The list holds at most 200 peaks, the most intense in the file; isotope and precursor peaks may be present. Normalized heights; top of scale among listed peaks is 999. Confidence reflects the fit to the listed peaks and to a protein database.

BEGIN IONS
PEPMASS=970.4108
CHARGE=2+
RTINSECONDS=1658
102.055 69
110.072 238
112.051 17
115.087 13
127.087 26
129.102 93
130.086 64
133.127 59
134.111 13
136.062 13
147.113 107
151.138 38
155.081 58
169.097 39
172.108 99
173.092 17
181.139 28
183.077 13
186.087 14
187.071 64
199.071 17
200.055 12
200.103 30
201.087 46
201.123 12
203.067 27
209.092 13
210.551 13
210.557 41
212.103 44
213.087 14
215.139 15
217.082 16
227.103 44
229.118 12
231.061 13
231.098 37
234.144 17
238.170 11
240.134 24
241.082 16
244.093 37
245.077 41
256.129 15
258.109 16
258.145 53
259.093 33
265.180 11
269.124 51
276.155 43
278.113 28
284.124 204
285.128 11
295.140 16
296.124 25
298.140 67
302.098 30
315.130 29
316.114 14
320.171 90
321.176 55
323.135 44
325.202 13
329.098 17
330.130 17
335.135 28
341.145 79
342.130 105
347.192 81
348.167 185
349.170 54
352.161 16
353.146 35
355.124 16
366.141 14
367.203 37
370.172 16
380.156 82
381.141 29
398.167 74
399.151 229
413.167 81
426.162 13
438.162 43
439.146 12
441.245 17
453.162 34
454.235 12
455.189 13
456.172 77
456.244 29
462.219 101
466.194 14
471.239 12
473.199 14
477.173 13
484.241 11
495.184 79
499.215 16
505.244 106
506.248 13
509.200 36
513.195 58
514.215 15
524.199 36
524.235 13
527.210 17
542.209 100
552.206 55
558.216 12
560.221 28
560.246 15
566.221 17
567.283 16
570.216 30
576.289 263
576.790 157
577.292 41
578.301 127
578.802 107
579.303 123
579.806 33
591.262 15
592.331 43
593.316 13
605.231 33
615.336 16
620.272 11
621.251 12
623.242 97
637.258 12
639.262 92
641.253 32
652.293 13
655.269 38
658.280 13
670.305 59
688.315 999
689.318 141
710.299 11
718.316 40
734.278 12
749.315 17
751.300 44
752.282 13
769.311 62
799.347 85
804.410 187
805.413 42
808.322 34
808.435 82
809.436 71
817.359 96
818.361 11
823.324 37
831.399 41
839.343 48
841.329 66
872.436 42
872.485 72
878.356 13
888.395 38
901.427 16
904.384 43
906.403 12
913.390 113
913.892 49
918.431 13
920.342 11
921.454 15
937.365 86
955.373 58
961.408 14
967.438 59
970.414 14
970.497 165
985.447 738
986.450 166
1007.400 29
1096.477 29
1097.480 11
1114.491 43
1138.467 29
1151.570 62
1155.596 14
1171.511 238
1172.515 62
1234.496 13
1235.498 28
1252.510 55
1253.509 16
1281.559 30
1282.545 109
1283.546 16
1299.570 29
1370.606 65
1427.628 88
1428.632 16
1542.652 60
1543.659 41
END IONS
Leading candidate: GGPGEDGAQGEPAEPEDAEK
Match confidence: firm
Modified residues: none | Backbone bonds with an ion: 18 of 19 | Observed mass: 1938.807 Da | Stretches of unproven order: none
Interpreted peaks: 688.315 (y6), 985.447 (y9), 1171.511 (y11), 399.151 (internal PGED), 284.124 (internal PGE), 986.450 (y9 M+1), 689.318 (y6 M+1), 913.390 (y18²⁺), 1282.545 (y12-NH3), 147.113 (y1), 342.130 (internal PED), 462.219 (y4), 542.209 (internal PEDAE), 172.108 (internal AQ-CO), 623.242 (b8-H2O), 817.359 (y7), 129.102 (y1-H2O), 639.262 (internal PAEPED), 1427.628 (y14), 937.365 (b11-H2O), 799.347 (y7-H2O), 380.156 (b5-H2O), 347.192 (y3), 413.167 (internal PEDA), 341.145 (internal GPGE), 495.184 (b6-H2O), 456.172 (internal PGEDG), 398.167 (b5), 102.055 (E immonium), 298.140 (internal EPA), 1370.606 (y13), 187.071 (internal GE), 130.086 (y1-NH3), 1172.515 (y11 M+1), 769.311 (b9), 1542.652 (y15), 670.305 (y6-H2O), 967.438 (y9-H2O), 513.195 (b6), 955.373 (b11), 155.081 (internal GP), 552.206 (b7-H2O), 1252.510 (b14), 258.145 (y2-H2O), 269.124 (b4), 913.892 (y18²⁺ M+1), 201.087 (internal AE), 751.300 (b9-H2O), 227.103 (internal EP), 212.103 (b3), 1114.491 (y10), 276.155 (y2), 904.384 (y18-H2O²⁺), 245.077 (internal ED), 1543.659 (y15 M+1), 169.097 (internal PA), 888.395 (y8), 244.093 (internal DGA), 808.322 (b10-H2O), 641.253 (b8), 570.216 (b7), 1281.559 (y12-H2O), 200.103 (internal AQ), 302.098 (internal GED), 1096.477 (y10-H2O), 1299.570 (y12), 315.130 (internal QGE), 127.087 (internal GP-CO), 173.092 (internal AE-CO), 527.210 (internal PGEDGA), 370.172 (a5), 1283.546 (y12-NH3 M+1), 1428.632 (y14 M+1), 1253.509 (b14 M+1), 217.082 (internal ED-CO), 591.262 (y5), 970.414 (parent²⁺), 186.087 (internal QG), 961.408 (parent-H2O²⁺), 316.114 (internal EDA), 209.092 (internal EP-H2O), 183.077 (internal AE-H2O), 752.282 (b9-NH3), 1234.496 (b14-H2O), 524.235 (internal PAEPE), 1097.480 (y10-H2O M+1), 285.128 (internal PGE M+1), 818.361 (y7 M+1)

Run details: Sample: Homo sapiens. The study maps site-specific nuclear protein phosphorylation in resting T lymphocytes and in T lymphocytes stimulated with IL-2 for five minutes. SILAC labelling mixes both states in every run, and phosphopeptides were enriched with TiO2. The experiment was done in three biological replicates, each fractionated into several runs. Conditions of this sample: material: T lymphocyte nuclei; extract: TiO2 phosphopeptide enrichment; silac mix: resting vs IL-2 stimulated 5 min. For these spectra the fragmentation method was HCD.